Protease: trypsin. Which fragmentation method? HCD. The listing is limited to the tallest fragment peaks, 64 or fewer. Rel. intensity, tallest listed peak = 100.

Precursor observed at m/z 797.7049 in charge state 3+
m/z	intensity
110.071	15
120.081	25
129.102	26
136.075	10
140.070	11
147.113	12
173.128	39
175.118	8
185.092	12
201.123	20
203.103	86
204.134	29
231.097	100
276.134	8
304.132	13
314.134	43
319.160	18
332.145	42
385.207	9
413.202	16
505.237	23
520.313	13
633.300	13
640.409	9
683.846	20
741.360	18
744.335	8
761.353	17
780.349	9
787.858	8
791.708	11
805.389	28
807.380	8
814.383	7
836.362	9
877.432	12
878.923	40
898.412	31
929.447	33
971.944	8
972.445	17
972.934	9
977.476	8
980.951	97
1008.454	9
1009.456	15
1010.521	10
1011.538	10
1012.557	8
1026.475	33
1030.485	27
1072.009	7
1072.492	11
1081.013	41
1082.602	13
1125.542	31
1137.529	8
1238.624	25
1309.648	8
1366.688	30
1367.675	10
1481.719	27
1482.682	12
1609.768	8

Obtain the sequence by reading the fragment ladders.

For precursor m/z 797.7049 and charge 3+: neutral mass 2390.093 Da.

The y series is read from the C-terminus and starts from water plus a proton (19.018):
y1 147.113: +128.095 = K
y2 204.134: +57.021 = G
y3 319.160: +115.026 = D
y4 505.237: +186.077 = W
y5 633.300: +128.063 = Q
y6 761.353: +128.053 = Q
y7 898.412: +137.059 = H
y8 1026.475: +128.063 = Q
y9 1125.542: +99.067 = V
y10 1238.624: +113.082 = L/I
y 1366.688: +128.064 = a mass that would fit Q, or A + G
y 1481.719: +115.031 = D
y 1609.768: +128.049 = Q
Remaining mass between the last y ion and MH+: 781.33 = residues left unassigned

b series from the N-terminal end, starting value H+ (1.007):
b2 231.097: +230.090 = a mass that would fit E + T, or M + V
b3 332.145: +101.048 = T

The complement of y 1609.768 lies 450.19 from b 332.145: residues left unassigned

Result: (230.090 Da)T(450.19 Da)QD(128.064 Da)LVQHQQWDGK, incomplete where a mass is shown. L = Leu or Ile.

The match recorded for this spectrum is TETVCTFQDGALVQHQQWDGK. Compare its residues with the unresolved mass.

- TE: calculated 230.090, observed 230.090
- VCTF: calculated 450.194, observed 450.19
- GA: calculated 128.059, observed 128.064
Peptide mass: 2390.096 Da (calculated).

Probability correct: 99%
Fragment annotation:
imm H	110.071
imm F	120.081
y1-H2O	129.102
y1	147.113
internal TV-CO	173.128
internal TV	201.123
a2	203.103
y2	204.134
b2	231.097
internal FQ	276.134
internal TVC	304.132
b3-H2O	314.134
y3	319.160
b3	332.145
b4-H2O	413.202
y4	505.237
y5	633.300
y12^2	683.846
y13^2	741.360
y6-NH3	744.335
y6	761.353
parent-H2O^3	791.708
y14^2	805.389
y15^2	878.923
y7	898.412
y16^2	929.447
y17-H2O^2	971.944
y17-NH3^2	972.445
y17^2	980.951
y8-NH3	1009.456
y8	1026.475
y18^2	1030.485
y19-H2O^2	1072.009
y19-NH3^2	1072.492
y19^2	1081.013
y9	1125.542
y10	1238.624
y12	1366.688
y13	1481.719
y14	1609.768